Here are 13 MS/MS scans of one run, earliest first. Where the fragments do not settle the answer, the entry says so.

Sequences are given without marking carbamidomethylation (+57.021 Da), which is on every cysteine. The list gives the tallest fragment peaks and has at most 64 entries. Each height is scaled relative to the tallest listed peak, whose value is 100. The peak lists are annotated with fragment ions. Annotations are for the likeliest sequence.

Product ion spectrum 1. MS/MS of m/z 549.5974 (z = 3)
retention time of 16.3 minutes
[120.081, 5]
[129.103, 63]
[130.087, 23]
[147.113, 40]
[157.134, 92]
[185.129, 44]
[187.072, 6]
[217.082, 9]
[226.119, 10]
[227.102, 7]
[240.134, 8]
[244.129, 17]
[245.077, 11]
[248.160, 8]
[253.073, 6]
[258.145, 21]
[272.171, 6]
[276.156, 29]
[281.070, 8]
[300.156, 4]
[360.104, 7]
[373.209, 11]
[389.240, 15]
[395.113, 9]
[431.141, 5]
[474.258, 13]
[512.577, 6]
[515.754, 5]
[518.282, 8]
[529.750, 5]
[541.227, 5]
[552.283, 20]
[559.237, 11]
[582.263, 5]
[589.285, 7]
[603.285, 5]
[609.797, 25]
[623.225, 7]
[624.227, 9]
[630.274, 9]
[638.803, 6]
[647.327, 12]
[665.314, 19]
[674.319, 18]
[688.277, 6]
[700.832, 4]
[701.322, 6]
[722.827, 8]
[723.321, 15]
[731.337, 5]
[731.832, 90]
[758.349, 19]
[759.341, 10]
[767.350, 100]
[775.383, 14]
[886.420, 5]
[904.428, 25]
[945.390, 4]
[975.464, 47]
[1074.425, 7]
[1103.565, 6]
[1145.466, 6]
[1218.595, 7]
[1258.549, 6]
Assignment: unidentified

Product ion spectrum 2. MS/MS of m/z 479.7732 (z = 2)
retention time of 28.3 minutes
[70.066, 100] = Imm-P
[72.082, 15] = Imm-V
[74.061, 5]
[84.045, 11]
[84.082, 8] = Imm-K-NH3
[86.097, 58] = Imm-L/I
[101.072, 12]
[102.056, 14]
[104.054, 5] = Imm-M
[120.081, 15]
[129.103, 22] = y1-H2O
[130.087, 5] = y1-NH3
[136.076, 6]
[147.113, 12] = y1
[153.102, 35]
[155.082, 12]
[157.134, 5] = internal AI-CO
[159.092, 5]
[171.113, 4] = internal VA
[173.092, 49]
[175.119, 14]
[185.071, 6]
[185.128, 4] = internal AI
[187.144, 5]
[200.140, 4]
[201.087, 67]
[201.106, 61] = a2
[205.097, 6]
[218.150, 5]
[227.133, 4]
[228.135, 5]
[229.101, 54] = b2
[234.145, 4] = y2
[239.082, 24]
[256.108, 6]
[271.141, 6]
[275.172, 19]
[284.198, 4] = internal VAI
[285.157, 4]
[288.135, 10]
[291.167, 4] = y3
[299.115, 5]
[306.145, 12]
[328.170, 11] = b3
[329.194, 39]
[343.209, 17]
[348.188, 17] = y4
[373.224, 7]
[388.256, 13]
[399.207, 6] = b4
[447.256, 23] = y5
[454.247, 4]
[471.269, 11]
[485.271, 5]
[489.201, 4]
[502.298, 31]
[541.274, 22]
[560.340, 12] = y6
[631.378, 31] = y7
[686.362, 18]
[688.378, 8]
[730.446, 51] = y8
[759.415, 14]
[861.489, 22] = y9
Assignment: PMVAIVGGSK, very likely, 90%

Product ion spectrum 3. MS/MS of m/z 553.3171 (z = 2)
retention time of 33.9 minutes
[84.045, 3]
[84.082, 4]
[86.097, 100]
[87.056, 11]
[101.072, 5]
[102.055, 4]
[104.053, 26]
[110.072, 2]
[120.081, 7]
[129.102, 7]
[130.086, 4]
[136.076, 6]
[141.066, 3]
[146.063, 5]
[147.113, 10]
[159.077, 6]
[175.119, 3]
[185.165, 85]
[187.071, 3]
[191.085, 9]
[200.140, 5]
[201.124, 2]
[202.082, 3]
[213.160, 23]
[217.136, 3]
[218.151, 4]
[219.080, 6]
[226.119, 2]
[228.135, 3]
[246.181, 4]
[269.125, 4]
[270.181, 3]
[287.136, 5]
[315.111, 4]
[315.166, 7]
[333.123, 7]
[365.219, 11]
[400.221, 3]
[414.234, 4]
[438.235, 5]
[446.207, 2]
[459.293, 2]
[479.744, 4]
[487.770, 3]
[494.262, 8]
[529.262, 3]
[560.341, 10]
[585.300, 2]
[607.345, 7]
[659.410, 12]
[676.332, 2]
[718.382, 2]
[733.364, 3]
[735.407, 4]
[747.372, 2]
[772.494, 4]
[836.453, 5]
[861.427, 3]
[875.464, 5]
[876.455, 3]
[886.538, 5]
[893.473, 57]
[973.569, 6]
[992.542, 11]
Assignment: not identified
Several fragments fit a peptide of similar m/z: MSNLVTNVVK [z=2] - 147.113 [y1] | 219.080 [b2] | 246.181 [y2] | 333.123 [b3] | 446.207 [b4] | 459.293 [y4] | 560.341 [y5] | 659.410 [y6] | 772.494 [y7] | 886.538 [y8] | 973.569 [y9]

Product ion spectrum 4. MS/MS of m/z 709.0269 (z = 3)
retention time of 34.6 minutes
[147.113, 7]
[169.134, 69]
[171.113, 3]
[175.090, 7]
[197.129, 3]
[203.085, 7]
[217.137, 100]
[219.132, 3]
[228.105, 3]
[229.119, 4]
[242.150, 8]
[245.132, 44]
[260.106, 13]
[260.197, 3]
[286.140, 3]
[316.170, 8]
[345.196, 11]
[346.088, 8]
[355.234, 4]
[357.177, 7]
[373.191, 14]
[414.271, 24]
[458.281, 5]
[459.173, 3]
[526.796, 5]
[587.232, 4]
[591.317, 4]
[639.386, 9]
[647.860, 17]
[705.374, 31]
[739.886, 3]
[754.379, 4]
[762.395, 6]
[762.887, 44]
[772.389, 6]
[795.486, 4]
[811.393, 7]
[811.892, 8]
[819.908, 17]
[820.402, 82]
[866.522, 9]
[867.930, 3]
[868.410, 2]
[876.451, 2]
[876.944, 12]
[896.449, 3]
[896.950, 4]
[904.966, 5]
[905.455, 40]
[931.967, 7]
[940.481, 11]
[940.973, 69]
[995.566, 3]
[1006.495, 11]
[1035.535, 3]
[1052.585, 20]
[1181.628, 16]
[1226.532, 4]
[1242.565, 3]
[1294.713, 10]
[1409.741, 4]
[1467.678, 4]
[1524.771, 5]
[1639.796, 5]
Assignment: unassigned

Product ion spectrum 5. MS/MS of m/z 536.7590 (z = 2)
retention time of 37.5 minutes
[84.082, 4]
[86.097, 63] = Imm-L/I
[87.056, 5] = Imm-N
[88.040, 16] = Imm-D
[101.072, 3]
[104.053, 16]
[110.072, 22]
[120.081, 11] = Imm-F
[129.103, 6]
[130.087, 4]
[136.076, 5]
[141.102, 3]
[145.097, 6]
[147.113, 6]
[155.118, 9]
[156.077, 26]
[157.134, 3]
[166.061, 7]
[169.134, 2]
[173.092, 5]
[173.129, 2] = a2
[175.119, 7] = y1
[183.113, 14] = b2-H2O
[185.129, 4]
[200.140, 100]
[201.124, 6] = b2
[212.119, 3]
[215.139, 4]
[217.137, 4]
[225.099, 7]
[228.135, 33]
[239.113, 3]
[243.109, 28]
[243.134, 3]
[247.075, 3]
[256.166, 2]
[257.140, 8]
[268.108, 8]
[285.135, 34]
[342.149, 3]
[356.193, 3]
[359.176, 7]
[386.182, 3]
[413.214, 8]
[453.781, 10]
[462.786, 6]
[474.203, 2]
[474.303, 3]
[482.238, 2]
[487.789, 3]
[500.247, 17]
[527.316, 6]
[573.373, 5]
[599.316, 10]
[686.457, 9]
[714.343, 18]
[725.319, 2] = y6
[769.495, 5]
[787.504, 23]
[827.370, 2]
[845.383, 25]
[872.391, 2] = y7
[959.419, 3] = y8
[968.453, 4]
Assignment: ISFSDFSNR, likely, 80%
Likely co-fragmented peptide: FHTLVSVLR [z=2] - 285.135 [b2] | 386.182 [b3] | 474.303 [y4] | 573.373 [y5] | 686.457 [y6] | 787.504 [y7]

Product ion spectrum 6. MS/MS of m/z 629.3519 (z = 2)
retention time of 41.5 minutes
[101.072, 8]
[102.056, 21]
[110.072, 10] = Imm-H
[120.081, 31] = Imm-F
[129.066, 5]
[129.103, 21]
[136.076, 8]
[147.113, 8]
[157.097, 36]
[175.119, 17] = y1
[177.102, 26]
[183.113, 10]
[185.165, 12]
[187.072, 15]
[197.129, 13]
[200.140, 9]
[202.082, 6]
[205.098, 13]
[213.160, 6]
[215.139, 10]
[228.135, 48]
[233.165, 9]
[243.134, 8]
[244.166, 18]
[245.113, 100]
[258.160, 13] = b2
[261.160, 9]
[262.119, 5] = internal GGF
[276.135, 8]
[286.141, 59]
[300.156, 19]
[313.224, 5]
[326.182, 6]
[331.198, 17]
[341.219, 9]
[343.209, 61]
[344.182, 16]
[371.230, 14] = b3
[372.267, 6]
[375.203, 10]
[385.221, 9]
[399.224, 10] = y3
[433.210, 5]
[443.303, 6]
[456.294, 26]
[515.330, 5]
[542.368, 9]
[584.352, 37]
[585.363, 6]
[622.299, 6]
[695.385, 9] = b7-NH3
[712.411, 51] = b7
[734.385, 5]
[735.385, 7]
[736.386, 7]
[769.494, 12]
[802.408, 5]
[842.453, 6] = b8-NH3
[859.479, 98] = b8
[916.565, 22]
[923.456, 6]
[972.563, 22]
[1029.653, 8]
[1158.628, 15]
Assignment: TRLARGGFSHR, likely, 65%

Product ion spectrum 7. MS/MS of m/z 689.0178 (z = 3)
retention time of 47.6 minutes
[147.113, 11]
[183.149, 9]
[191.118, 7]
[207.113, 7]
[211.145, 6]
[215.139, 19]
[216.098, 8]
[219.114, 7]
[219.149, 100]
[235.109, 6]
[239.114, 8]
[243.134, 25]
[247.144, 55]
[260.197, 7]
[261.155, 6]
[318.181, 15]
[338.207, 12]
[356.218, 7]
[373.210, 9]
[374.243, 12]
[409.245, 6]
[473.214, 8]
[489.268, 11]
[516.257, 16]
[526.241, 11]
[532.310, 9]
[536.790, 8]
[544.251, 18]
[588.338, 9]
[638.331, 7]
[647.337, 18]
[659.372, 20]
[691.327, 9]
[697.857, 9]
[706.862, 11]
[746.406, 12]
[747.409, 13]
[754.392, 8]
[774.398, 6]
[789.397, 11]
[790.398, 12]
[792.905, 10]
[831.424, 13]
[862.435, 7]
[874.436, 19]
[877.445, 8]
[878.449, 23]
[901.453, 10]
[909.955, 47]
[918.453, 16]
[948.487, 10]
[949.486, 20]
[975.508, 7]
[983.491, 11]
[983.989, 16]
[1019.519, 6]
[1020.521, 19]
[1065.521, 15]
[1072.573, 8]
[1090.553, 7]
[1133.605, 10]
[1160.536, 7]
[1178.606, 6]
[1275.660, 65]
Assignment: unknown

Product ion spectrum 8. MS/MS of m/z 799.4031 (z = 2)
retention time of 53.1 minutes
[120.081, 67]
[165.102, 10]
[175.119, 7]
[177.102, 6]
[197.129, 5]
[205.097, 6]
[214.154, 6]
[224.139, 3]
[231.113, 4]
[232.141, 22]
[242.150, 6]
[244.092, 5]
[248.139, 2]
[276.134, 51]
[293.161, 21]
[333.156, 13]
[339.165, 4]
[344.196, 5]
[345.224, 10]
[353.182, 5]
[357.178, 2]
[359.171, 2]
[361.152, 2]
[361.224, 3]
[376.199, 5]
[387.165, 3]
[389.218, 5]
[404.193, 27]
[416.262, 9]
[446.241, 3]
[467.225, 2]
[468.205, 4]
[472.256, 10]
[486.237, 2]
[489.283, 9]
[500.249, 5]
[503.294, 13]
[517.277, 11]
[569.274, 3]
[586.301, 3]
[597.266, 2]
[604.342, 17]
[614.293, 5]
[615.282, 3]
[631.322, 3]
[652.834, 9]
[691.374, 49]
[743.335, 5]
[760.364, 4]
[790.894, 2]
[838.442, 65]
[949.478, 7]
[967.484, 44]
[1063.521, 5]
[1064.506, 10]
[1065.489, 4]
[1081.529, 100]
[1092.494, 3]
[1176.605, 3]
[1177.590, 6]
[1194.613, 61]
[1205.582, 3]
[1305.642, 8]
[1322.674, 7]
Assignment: no reliable match

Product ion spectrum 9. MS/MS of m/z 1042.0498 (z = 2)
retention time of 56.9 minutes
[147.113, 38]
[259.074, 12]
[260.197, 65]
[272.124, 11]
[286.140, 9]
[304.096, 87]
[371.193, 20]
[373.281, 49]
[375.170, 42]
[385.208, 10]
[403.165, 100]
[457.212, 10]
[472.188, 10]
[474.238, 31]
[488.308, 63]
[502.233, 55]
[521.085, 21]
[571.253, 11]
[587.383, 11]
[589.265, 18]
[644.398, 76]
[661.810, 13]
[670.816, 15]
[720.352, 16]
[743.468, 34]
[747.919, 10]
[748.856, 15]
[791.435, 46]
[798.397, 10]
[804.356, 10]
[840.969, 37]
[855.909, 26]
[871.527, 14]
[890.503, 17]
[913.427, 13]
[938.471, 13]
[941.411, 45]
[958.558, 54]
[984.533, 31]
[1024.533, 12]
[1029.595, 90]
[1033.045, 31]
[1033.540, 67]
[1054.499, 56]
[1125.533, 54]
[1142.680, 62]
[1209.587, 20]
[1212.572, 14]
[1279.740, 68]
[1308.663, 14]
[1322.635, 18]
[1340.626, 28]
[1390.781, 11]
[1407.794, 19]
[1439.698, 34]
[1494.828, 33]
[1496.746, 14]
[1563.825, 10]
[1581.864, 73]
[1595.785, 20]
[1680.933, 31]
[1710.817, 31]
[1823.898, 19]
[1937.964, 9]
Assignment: unidentified

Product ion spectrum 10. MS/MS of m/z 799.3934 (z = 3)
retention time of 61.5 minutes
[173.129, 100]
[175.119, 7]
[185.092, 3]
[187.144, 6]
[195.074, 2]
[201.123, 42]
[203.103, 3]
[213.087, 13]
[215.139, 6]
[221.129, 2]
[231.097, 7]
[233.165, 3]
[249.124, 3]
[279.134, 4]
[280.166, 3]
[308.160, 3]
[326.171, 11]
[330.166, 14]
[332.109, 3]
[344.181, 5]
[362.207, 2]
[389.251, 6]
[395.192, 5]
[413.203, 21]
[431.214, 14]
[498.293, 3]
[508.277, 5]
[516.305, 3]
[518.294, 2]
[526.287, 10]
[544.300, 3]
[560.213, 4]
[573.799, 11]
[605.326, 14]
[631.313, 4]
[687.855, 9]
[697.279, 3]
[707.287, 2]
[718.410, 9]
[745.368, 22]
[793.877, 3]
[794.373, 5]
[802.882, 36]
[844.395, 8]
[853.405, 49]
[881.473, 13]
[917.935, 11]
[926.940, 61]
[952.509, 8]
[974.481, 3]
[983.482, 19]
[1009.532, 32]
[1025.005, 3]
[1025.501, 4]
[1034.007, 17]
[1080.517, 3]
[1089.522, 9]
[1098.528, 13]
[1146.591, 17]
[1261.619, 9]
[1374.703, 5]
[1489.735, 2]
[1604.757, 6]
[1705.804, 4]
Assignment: no peptide assigned
Several fragments fit a peptide of similar m/z: SIETLFTNDLDHGAYISETLR [z=3] - 175.119 [y1] | 201.123 [b2] | 330.166 [b3] | 389.251 [y3] | 431.214 [b4] | 518.294 [y4] | 544.300 [b5] | 605.326 [y5] | 718.410 [y6] | 881.473 [y7] | 952.509 [y8] | 1009.532 [y9] | 1146.591 [y10] | 1261.619 [y11] | 1374.703 [y12] | 1489.735 [y13]

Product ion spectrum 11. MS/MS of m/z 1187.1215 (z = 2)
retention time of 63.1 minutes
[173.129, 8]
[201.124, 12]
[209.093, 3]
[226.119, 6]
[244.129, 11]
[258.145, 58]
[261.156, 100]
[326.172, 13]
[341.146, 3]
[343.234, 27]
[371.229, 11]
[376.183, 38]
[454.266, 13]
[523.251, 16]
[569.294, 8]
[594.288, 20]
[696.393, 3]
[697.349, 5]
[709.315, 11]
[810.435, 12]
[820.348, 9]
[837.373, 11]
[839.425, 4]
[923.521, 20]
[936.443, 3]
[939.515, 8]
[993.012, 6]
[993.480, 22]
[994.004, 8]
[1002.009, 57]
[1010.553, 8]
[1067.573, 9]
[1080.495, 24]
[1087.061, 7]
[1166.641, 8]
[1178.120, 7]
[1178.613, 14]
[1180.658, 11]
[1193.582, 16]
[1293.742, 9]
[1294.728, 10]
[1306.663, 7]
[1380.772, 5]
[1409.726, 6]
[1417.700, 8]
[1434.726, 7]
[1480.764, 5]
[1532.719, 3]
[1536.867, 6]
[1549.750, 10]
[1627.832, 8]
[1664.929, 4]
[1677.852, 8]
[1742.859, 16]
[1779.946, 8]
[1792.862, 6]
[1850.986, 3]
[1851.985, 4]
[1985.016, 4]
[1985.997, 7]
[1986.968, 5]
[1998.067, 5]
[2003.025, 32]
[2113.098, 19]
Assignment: no peptide assigned
Several fragments fit a peptide of similar m/z: SLGIPLDKDQLLSGVQDAFNNK [z=2] - 201.124 [b2] | 258.145 [b3] | 261.156 [y2] | 371.229 [b4] | 696.393 [b7] | 939.515 [b9] | 1067.573 [b10] | 1180.658 [b11] | 1293.742 [b12] | 1380.772 [b13] | 1536.867 [b15] | 1664.929 [b16] | 1779.946 [b17] | 1850.986 [b18] | 1998.067 [b19]

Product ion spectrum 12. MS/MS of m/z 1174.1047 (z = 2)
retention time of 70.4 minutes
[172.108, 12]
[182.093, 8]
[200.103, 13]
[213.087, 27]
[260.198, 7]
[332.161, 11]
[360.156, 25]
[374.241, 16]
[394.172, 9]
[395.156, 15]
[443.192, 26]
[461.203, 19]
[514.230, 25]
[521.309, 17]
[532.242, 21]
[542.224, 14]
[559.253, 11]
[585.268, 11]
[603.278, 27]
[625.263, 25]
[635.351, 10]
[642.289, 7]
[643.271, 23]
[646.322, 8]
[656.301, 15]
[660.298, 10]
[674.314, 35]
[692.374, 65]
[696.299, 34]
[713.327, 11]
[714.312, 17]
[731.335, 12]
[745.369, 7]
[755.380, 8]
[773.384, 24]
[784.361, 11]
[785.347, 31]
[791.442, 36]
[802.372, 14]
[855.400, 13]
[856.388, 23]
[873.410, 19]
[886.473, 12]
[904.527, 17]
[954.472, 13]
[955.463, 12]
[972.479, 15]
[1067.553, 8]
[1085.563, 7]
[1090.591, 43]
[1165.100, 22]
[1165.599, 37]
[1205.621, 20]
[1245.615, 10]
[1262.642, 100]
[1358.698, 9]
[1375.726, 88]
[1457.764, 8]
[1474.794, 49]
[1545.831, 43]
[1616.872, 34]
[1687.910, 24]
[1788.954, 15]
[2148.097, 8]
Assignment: no confident match

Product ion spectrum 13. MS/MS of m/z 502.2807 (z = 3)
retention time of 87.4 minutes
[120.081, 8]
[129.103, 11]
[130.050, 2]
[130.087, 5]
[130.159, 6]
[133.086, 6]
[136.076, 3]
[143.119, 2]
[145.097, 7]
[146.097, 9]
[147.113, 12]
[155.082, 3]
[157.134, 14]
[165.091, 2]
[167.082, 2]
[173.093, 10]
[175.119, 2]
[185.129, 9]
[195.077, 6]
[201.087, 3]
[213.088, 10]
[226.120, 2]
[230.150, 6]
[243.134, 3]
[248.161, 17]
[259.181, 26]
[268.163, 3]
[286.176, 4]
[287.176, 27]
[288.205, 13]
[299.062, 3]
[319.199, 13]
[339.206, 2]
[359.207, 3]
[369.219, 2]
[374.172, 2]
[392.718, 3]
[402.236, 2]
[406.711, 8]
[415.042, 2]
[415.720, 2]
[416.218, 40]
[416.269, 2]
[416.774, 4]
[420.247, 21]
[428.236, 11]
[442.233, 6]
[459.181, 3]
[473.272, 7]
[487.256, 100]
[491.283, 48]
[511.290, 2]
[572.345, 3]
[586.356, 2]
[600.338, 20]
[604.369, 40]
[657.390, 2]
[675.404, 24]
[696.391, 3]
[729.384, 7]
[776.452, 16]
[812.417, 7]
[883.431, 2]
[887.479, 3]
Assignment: unknown

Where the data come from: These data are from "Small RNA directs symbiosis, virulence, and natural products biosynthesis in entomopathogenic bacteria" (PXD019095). Organism: Photorhabdus laumondii. Digest: trypsin. Spectrometer: Q Exactive.